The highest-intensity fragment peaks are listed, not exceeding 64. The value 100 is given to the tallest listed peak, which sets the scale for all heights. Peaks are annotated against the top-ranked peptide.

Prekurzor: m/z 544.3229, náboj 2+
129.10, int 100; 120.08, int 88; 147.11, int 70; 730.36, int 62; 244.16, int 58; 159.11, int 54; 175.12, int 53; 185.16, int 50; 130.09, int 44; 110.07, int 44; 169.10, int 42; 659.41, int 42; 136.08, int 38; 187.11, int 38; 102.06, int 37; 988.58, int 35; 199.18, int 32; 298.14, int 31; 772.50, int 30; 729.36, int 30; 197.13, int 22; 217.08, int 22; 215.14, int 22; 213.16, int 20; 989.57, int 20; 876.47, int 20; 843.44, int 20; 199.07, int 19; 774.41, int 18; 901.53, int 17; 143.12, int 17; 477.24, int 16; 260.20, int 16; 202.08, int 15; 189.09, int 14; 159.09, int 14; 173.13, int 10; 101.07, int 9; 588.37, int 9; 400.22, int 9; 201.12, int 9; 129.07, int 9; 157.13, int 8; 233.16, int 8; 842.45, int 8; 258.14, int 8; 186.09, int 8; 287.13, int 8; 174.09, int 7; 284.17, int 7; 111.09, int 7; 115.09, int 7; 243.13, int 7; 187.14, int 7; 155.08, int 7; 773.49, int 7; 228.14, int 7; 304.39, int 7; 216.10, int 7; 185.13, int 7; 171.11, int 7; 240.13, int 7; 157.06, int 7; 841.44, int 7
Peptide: unknown
Observed mass: 1086.631 Da

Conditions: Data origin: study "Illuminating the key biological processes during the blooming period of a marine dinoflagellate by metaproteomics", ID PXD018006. Sample species: Prorocentrum donghaiense. enzyme=trypsin. Run on Q Exactive HF, fragmented with HCD.